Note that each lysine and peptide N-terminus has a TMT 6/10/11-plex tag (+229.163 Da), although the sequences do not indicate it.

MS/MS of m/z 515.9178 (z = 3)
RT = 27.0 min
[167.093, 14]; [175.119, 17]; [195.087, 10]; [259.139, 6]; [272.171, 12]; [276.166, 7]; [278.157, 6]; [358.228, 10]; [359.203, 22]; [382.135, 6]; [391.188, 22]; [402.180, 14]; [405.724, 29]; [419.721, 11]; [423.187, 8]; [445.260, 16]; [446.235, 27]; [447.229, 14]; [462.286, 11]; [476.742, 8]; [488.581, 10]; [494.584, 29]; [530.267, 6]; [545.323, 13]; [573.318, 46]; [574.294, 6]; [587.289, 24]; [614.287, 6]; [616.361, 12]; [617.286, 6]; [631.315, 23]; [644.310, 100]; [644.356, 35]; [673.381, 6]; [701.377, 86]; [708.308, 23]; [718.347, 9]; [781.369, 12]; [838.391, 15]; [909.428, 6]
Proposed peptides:
* GASQAGHGGM(ox)GNTR [99%]
Modified residues: oxidation on M10
Chemical formula: C57[13C]4H101N22[15N]O22S
Intensity explained: 72%
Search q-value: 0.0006
Species: Drosophila melanogaster
Observed mass: 1544.732 Da
Peaks accounted for:
[167.093, 14] (?); [175.119, 17] (y1); [195.087, 10] (?); [259.139, 6] (y2-NH3); [272.171, 12] (?); [276.166, 7] (y2); [278.157, 6] (?); [358.228, 10] (b2); [359.203, 22] (?); [382.135, 6] (?); [391.188, 22] (y8-CH4SO(2+)); [402.180, 14] (?); [405.724, 29] (?); [419.721, 11] (b7(2+)); [423.187, 8] (y8(2+)); [445.260, 16] (b3); [446.235, 27] (?); [447.229, 14] (y4); [462.286, 11] (?); [476.742, 8] (b9(2+)); [488.581, 10] (?); [494.584, 29] (p-CH4SO(3+)); [530.267, 6] (y5-CH4SO); [545.323, 13] (a4); [573.318, 46] (b4); [574.294, 6] (?); [587.289, 24] (y6-CH4SO); [614.287, 6] (?); [616.361, 12] (a5); [617.286, 6] (?); [631.315, 23] (?); [644.310, 100] (y7-CH4SO); [644.356, 35] (b5); [673.381, 6] (a6); [701.377, 86] (b6); [708.308, 23] (y7); [718.347, 9] (?); [781.369, 12] (y8-CH4SO); [838.391, 15] (y9-CH4SO); [909.428, 6] (y10-CH4SO)

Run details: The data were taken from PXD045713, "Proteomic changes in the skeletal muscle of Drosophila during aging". This one is from Drosophila melanogaster. Peptides were produced with trypsin as the protease. Fragment spectra were generated by HCD and measured on Orbitrap Fusion.